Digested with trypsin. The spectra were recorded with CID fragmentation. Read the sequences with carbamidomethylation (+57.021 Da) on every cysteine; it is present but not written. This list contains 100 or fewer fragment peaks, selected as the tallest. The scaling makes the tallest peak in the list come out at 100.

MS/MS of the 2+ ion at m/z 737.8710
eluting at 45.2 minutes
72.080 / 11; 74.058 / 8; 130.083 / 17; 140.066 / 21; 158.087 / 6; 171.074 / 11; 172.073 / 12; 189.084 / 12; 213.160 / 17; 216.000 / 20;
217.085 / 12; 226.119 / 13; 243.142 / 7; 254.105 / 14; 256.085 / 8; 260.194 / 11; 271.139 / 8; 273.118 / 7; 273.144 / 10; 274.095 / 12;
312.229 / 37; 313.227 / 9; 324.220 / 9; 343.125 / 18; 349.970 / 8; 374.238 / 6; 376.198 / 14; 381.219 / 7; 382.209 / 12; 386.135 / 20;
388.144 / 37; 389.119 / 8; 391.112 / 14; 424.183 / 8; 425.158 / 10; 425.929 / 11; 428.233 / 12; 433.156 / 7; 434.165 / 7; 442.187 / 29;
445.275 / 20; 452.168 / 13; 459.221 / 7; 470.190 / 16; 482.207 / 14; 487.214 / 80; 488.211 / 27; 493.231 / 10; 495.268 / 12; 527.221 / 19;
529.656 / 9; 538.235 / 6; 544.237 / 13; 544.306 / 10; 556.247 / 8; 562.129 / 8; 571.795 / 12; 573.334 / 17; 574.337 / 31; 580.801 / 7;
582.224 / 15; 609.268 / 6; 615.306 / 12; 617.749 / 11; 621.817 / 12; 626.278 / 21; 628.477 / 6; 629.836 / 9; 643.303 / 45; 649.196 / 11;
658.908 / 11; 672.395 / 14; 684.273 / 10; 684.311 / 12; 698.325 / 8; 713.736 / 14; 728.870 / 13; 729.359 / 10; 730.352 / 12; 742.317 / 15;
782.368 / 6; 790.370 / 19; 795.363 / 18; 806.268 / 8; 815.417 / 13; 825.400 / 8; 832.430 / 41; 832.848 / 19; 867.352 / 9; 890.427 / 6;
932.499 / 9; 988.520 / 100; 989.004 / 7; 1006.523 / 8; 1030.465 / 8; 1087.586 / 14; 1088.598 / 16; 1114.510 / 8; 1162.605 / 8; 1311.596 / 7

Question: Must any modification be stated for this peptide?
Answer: No modification to report.

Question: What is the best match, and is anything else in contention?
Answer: TDGNVGVCVQANLK, 99%

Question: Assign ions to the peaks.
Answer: V immonium = 72.080; a2+ = 189.084; b2+ = 217.085; y2+ = 260.194; int GNV = 271.139; y3+ = 374.238; b4+ = 388.144; y4+ = 445.275; a5+ = 459.221; b5-NH3+ = 470.190; b5+ = 487.214; b6+ = 544.237; y10++ = 544.306; y5+ = 573.334; a7+ = 615.306; b7-NH3+ = 626.278; y12++ = 629.836; b7+ = 643.303; y6+ = 672.395; p-H2O++ = 728.870; p-NH3++ = 729.359; y7-NH3+ = 815.417; y7+ = 832.430; y9+ = 988.520; b10+ = 1030.465; y10+ = 1087.586; y10+ isotope = 1088.598; b13-NH3+ = 1311.596

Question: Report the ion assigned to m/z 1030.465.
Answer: m/z: 1030.465 | Ion: b10+ | Description: the first 10 residues (TDGNVGVCVQ), charge 1+

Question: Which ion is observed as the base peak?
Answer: The ion observed at m/z 988.520 is y9+. It represents the last 9 residues (GVCVQANLK), charge 1+.

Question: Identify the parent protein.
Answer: proline dehydrogenase (yusM, I3R3V4), residues 128 to 141.

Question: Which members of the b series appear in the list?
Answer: b2, b4, b5, b6, b7 and b10.